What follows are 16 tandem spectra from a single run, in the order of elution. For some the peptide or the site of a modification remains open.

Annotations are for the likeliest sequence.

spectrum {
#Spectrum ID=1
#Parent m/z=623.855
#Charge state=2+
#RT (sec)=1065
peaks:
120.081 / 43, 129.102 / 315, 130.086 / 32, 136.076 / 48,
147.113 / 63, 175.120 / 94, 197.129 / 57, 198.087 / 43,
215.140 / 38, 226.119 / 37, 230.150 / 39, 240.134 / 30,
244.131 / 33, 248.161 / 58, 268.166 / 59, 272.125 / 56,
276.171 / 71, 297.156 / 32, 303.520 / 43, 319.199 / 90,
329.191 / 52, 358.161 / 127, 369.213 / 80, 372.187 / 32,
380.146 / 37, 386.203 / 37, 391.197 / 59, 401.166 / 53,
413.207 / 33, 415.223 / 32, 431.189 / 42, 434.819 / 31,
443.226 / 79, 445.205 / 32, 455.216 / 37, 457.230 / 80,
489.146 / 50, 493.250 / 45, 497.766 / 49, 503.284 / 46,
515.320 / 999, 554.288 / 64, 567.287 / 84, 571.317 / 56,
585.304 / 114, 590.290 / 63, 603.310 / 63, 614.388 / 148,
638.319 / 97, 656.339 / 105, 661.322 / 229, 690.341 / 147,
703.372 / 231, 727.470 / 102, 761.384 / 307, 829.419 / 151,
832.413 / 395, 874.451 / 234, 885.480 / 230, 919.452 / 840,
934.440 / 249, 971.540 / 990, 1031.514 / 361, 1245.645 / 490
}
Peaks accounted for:
* 147.113 = y1 +K
* 248.161 = y2 +T
* 319.199 = y3 +A
* 515.320 = y5 +PV
* 614.388 = y6 +V
* 727.470 = y7 +I
* 971.540 = y9 +DE
* 276.171 = b2 +FK
* 391.197 = b3 +D
* 415.223 = b7²⁺
* 129.102 = y1-H2O
* 130.086 = y1-NH3
* 230.150 = y2-H2O
* 268.166 = int PVA
* 358.161 = int DEI
* 369.213 = int PVAT
* 457.230 = int DEIV
* 120.081 = imm(F)
Top candidate: FKDEIVPVATK
Certainty: firm
Formula: C58H95N13O17; Calculated mass: 1245.6969 Da; Matched intensity: 37%; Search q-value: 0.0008

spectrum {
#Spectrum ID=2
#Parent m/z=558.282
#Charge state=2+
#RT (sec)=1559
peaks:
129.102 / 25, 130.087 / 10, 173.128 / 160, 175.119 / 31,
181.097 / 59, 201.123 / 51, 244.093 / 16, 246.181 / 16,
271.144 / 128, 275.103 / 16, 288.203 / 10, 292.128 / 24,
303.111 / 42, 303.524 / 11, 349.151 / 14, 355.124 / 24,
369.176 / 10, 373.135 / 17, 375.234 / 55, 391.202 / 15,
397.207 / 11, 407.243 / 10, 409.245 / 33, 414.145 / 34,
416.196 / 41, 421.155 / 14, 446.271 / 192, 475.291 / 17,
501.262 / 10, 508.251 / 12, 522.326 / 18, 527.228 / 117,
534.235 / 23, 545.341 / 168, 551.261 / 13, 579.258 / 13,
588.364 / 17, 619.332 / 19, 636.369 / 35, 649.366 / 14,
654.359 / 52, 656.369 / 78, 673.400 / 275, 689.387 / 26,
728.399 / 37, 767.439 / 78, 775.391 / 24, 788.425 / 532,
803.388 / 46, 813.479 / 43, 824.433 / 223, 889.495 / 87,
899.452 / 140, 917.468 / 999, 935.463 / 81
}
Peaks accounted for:
* 246.181 = y2 +VK
* 409.245 = y3 +Y
* 522.326 = y4 +L
* 636.369 = y5 +N
* 824.433 = y7 +GM
* 292.128 = b2 +YQ
* 349.151 = b3 +G
* 129.102 = y1-H2O
* 130.087 = y1-NH3
* 935.463 = y8-NH3
* 275.103 = b2-NH3
Top candidate: YQGMNLYVK
Certainty: good
Formula: C51H78N12O14S; Calculated mass: 1114.5481 Da; Matched intensity: 12%; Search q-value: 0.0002

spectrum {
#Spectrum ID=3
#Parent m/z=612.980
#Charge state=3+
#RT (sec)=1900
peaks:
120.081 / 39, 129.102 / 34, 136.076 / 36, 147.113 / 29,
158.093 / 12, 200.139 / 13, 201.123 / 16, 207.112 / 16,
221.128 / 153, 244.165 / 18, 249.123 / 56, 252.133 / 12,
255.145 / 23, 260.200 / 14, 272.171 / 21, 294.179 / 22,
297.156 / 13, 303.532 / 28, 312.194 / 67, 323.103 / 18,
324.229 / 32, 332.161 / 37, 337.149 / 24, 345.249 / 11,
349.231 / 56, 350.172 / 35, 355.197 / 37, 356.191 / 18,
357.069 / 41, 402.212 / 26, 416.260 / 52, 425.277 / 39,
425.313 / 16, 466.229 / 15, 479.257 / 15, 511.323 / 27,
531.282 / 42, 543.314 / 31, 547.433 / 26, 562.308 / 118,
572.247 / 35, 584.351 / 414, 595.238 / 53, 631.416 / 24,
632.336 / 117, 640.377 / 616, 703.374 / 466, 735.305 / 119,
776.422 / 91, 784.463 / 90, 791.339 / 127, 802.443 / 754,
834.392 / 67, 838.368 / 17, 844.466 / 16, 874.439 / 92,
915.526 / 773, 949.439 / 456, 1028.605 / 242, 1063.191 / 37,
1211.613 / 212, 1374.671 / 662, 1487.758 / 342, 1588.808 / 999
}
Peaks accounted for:
* 272.171 = y2 +PR
* 640.377 = y6
* 1211.613 = y11
* 1374.671 = y12 +Y
* 1487.758 = y13 +I
* 1588.808 = y14 +T
* 249.123 = b2 +TF
* 350.172 = b3 +T
* 158.093 = y1-NH3
* 255.145 = y2-NH3
* 356.191 = y3-NH3
* 332.161 = b3-H2O
* 221.128 = a2
* 120.081 = imm(F)
* 136.076 = imm(Y)
Top candidate: TFTIYGNERDPGLTPR
Certainty: good
Formula: C81H125N23O26; Calculated mass: 1835.9166 Da; Matched intensity: 40%; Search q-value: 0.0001
Another precursor seems to contribute: TPILVATDVAAR (2+, m/z 613.86): b3 312.194, y4 416.260, b4 425.277, y6 632.336, y7 703.374, y8 802.443, y9 915.526, y10 1028.605

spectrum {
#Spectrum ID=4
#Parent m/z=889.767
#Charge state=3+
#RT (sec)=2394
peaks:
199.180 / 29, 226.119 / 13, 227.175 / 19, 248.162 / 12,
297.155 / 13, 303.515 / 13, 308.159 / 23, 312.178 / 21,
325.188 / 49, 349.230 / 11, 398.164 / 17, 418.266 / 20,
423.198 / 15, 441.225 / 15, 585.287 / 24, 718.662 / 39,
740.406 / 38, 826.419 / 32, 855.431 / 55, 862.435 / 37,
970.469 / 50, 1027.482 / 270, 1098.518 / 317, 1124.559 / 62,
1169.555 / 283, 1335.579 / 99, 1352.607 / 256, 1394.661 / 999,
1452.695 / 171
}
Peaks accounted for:
* 312.178 = y2 +HR
* 441.225 = y3 +E
* 740.406 = y6 +SVL
* 855.431 = y7 +D
* 970.469 = y8 +D
* 1027.482 = y9 +G
* 1098.518 = y10 +A
* 1169.555 = y11 +A
* 1394.661 = y13 +PQ
* 227.175 = b2 +LL
* 199.180 = a2
* 226.119 = int PQ
* 297.155 = int PQA
* 398.164 = int NADP
Top candidate: LLSSSVESGLNADPQAAGDDSVLEHR
Certainty: good
Formula: C110H179N33O44; Calculated mass: 2666.2784 Da; Matched intensity: 71%; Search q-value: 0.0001

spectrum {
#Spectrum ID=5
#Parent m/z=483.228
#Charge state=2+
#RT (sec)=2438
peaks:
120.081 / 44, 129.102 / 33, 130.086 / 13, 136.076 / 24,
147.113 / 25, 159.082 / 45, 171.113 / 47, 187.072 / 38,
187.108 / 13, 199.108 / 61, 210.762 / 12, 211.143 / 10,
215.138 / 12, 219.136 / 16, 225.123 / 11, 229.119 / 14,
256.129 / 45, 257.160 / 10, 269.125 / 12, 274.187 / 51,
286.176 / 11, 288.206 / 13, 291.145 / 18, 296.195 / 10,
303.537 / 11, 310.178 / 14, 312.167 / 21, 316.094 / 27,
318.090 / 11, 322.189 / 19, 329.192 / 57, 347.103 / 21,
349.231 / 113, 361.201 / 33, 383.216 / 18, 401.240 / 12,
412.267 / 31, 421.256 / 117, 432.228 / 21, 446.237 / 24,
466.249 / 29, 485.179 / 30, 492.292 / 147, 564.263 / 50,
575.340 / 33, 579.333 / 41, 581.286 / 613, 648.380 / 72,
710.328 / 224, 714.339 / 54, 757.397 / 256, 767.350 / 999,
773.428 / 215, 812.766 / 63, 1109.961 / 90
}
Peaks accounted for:
* 322.189 = y2 +FR
* 767.350 = y7
* 199.108 = b2 +TP
* 361.201 = y3-H2O
* 171.113 = a2
* 120.081 = imm(F)
Top candidate: TPSPM[Oxidation]GGFR
Certainty: speculative

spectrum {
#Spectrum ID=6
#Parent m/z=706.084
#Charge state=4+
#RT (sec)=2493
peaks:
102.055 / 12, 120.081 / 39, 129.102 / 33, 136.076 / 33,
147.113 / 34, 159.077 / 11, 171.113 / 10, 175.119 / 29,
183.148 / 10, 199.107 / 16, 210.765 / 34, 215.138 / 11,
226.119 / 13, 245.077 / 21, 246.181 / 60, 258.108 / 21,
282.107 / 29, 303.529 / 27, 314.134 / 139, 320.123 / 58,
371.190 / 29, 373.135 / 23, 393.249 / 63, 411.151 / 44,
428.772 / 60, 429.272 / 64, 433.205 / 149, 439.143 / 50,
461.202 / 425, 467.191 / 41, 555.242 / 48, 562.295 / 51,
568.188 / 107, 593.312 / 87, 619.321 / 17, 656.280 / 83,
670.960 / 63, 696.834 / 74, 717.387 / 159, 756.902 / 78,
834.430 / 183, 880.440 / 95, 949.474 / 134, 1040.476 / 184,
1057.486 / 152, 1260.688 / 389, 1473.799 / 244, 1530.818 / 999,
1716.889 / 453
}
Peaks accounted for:
* 175.119 = y1 +R
* 393.249 = y6²⁺
* 428.772 = y7²⁺ +A
* 1260.688 = y11
* 1473.799 = y14 +GGV
* 1530.818 = y15 +G
* 1716.889 = y17 +GE
* 756.902 = y15-H2O²⁺
* 199.107 = b2-NH3
* 245.077 = int ED
* 373.135 = int EGEG
* 102.055 = imm(E)
* 429.272 = y7²⁺ M+1
Top candidate: SKESNEDEGEGEGGGVSTTDALDLLRR
Certainty: good
Formula: C112H185N35O50; Calculated mass: 2820.3010 Da; Matched intensity: 47%; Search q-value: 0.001

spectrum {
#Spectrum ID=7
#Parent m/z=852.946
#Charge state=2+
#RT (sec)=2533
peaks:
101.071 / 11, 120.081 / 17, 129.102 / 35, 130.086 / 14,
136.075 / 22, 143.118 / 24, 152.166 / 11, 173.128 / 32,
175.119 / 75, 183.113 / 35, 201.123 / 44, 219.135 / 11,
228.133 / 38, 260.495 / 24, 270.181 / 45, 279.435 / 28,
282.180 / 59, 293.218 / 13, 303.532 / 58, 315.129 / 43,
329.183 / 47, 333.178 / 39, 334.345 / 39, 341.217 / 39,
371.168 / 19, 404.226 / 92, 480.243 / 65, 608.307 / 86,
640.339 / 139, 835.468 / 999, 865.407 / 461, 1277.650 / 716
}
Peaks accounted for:
* 333.178 = y3 +GEK
* 480.243 = y4 +F
* 608.307 = y5 +Q
* 865.407 = y7 +EQ
* 1277.650 = y11
* 201.123 = b2 +VT
* 129.102 = y1-H2O
* 130.086 = y1-NH3
* 183.113 = b2-H2O
* 282.180 = b3-H2O
* 173.128 = a2
* 228.133 = int VQ
* 315.129 = int QGE
* 329.183 = int TVQ
* 101.071 = imm(Q)
* 120.081 = imm(F)
Top candidate: VTVQGEIIEQQFGEK
Certainty: good
Formula: C75H121N19O26; Calculated mass: 1703.8730 Da; Matched intensity: 52%; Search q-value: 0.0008

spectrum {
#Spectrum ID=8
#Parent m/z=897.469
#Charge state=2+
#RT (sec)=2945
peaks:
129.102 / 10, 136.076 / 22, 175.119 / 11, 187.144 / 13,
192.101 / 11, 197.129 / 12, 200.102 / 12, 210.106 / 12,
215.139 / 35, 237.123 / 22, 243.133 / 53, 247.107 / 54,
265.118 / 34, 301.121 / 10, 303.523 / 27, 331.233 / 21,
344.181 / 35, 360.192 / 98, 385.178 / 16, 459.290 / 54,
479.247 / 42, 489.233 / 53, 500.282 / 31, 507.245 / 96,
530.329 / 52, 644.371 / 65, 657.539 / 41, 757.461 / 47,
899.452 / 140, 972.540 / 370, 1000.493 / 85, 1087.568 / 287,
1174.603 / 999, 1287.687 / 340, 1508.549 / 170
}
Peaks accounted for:
* 331.233 = y3 +ALK
* 459.290 = y4 +Q
* 530.329 = y5 +A
* 644.371 = y6 +N
* 757.461 = y7 +I
* 972.540 = y10 +GGT
* 1087.568 = y11 +D
* 1174.603 = y12 +S
* 1287.687 = y13 +I
* 265.118 = b2 +YT
* 507.245 = b4 +LE
* 129.102 = y1-H2O
* 247.107 = b2-H2O
* 360.192 = b3-H2O
* 489.233 = b4-H2O
* 237.123 = a2
* 479.247 = a4
* 187.144 = int TL-CO
* 197.129 = int TL-H2O
* 200.102 = int AQ
* 215.139 = int TL
* 243.133 = int LE
* 344.181 = int TLE
* 136.076 = imm(Y)
Top candidate: YTLEISDGGTINAQALK
Certainty: firm
Formula: C78H128N20O28; Calculated mass: 1792.9207 Da; Matched intensity: 84%; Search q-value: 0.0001

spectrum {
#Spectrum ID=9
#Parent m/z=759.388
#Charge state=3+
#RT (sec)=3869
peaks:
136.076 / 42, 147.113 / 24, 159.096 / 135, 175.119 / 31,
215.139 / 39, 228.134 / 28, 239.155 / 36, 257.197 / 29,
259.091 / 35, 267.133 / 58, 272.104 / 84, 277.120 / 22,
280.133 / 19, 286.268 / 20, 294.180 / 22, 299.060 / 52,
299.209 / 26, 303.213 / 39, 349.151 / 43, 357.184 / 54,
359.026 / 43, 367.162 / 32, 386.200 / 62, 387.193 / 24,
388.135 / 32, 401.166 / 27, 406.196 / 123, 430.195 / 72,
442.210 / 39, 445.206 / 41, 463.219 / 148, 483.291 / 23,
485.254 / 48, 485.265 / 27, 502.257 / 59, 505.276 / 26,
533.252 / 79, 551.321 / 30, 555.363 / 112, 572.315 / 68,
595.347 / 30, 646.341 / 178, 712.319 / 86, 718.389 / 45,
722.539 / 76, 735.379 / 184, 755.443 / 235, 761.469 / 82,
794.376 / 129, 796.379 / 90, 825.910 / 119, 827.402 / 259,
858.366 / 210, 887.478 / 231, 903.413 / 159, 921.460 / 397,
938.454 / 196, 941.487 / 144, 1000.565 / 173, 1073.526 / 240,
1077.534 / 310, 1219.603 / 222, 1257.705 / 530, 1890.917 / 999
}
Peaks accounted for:
* 147.113 = y1 +K
* 533.252 = y4 +EQE
* 267.133 = y4²⁺
* 646.341 = y5 +L
* 887.478 = y7 +QL
* 1000.565 = y8 +L
* 1257.705 = y10 +EK
* 387.193 = b4
* 386.200 = y3-H2O
Top candidate: VSAEEEFNLEKLQLLEQEK
Certainty: good
Formula: C100H162N24O36; Calculated mass: 2275.1584 Da; Matched intensity: 19%; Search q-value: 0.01

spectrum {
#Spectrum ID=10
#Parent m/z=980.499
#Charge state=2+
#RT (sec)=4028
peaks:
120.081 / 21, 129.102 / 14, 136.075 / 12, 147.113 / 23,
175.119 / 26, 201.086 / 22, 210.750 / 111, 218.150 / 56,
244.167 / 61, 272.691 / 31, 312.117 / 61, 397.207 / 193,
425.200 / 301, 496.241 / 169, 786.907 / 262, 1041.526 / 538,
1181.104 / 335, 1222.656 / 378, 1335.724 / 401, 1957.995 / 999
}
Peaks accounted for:
* 147.113 = y1 +K
* 218.150 = y2 +A
* 1335.724 = y11
* 312.117 = b3 +[Gln->pyro-Glu]-QAE
* 425.200 = b4 +I
* 496.241 = b5 +A
* 129.102 = y1-H2O
* 397.207 = a4
* 120.081 = imm(F)
Top candidate: [Gln->pyro-Glu]-QAEIAELTEEQKEFIAK
Certainty: good
Formula: C87H138N20O31; Calculated mass: 1958.9837 Da; Matched intensity: 31%; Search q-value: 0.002

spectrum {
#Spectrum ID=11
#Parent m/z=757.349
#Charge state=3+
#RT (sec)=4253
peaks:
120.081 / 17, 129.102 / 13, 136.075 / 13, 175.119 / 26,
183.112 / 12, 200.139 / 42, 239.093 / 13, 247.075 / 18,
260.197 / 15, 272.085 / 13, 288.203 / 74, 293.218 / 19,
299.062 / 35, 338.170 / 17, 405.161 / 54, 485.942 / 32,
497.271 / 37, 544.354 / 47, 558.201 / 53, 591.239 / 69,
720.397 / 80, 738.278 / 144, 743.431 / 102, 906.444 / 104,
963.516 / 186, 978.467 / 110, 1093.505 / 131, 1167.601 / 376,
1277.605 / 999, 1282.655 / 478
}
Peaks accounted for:
* 175.119 = y1 +R
* 288.203 = y2 +L
* 720.397 = y6
* 1093.505 = y9 +DEE
* 1277.605 = y11 +PS
* 591.239 = b6
* 738.278 = b7 +M[Oxidation]
* 558.201 = int PSDEE
* 120.081 = imm(F)
Top candidate: SM[Oxidation]AADVM[Oxidation]AALPSDEEVFADLR
Certainty: good
Formula: C95H152N24O36S2; Calculated mass: 2269.0243 Da; Matched intensity: 48%; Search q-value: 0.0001

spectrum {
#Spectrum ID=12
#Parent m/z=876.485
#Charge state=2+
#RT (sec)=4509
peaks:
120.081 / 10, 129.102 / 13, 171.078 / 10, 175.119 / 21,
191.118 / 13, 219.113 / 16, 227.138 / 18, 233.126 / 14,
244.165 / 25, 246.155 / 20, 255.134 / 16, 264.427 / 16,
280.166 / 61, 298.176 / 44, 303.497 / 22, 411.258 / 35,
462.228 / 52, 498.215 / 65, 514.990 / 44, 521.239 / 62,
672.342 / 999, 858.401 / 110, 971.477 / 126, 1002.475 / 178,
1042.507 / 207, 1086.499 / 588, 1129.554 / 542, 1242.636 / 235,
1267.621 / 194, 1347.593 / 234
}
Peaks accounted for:
* 175.119 = y1 +R
* 672.342 = y6
* 858.401 = y8 +AD
* 971.477 = y9 +I
* 1042.507 = y10 +A
* 1129.554 = y11 +S
* 1242.636 = y12 +L
* 280.166 = int PSL-H2O
* 298.176 = int PSL
* 411.258 = int PSLL
Top candidate: LVPSLLSAIADPNNATR
Certainty: good
Formula: C76H130N22O25; Calculated mass: 1750.9577 Da; Matched intensity: 60%; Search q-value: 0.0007

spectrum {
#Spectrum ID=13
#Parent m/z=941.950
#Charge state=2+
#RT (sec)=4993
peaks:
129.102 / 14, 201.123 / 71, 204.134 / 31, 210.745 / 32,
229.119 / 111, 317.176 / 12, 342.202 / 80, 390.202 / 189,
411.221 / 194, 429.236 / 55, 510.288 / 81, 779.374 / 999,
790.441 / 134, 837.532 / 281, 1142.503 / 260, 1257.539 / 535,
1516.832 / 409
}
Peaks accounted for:
* 204.134 = y2 +GK
* 779.374 = y6
* 229.119 = b2 +DL
* 342.202 = b3 +L
* 429.236 = b4 +S
* 129.102 = y1-H2O
* 411.221 = b4-H2O
* 510.288 = b5-H2O
* 201.123 = a2
Top candidate: DLLSVVSC[Carbamidomethyl]TEPYEWGK
Certainty: good
Formula: C84H127N19O28S; Calculated mass: 1881.8819 Da; Matched intensity: 47%; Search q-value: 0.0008

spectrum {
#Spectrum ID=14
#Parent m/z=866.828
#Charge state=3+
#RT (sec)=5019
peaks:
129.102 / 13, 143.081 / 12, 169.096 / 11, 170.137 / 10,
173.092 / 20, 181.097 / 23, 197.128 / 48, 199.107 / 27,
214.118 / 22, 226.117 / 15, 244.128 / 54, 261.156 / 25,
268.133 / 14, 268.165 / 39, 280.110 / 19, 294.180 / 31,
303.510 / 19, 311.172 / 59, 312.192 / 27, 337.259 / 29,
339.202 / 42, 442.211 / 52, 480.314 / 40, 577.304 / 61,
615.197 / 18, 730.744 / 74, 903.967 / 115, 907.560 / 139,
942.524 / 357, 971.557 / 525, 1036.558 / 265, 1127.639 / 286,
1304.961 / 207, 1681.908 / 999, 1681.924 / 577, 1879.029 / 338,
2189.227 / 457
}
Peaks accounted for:
* 261.156 = y2 +NK
* 942.524 = y9
* 1127.639 = y11 +GK
* 1681.924 = y16
* 2189.227 = y21
* 143.081 = b2 +AA
* 214.118 = b3 +A
* 311.172 = b4 +P
* 129.102 = y1-H2O
* 244.128 = y2-NH3
* 268.165 = int APV
* 294.180 = int PVP
* 312.192 = int PTL
* 339.202 = int AAPV
* 442.211 = int PSWA
Top candidate: AAAPVPTLPVPSWALGKPVSLDAVNK
Certainty: good
Formula: C121H196N30O33; Calculated mass: 2597.4581 Da; Matched intensity: 40%; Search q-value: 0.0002

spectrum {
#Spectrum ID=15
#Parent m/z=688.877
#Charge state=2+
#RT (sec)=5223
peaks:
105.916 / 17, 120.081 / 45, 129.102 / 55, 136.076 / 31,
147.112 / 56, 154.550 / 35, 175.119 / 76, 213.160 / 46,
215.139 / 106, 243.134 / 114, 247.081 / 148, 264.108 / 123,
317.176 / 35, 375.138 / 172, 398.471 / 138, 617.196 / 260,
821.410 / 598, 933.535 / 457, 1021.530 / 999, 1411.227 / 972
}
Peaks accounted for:
* 175.119 = y1 +R
* 821.410 = y7
* 1021.530 = y9 +TV
* 243.134 = b2 +EL
* 215.139 = a2
* 213.160 = int VL
Top candidate: ELITVLTDMVSR
Certainty: good
Formula: C59H105N15O20S; Calculated mass: 1375.7381 Da; Matched intensity: 43%; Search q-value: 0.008

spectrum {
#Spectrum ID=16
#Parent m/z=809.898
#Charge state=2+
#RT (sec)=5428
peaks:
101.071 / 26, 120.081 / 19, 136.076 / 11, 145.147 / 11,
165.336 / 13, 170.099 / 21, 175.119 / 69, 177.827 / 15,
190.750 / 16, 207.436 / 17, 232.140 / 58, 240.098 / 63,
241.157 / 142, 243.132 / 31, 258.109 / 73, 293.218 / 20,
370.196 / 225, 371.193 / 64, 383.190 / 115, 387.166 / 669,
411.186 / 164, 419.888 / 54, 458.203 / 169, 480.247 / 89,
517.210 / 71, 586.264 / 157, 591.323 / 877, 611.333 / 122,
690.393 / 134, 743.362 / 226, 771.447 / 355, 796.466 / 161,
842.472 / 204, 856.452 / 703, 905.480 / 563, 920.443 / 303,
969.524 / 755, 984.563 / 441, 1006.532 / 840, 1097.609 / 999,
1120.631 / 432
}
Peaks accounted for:
* 175.119 = y1 +R
* 920.443 = y7
* 387.166 = b3 +[Gln->pyro-Glu]-QFQ
* 458.203 = b4 +A
* 586.264 = b5 +Q
* 856.452 = y7-CH4SO
* 101.071 = imm(Q)
* 120.081 = imm(F)
Top candidate: [Gln->pyro-Glu]-QFQAQLLQM[Oxidation]IEDR
Certainty: good
Formula: C70H111N19O23S; Calculated mass: 1617.7821 Da; Matched intensity: 22%; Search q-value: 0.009

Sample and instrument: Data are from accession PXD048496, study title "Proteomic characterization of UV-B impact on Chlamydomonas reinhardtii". The sample originates from Chlamydomonas reinhardtii. Cells disrupted with glass beads; membrane-enriched pellet solubilized in SDS/Laemmli, stacked in NuPAGE gel, in-gel trypsin digestion; nanoLC-MS/MS on a C18 column with 120-min gradient, Q Exactive HF, label-free. Recorded for this sample: material: cells, membrane-enriched pellet; treatment: control (UV-B blocked); time: 16 h; medium: High Salt Medium. enzyme=trypsin. Acquisition was done on Q Exactive HF.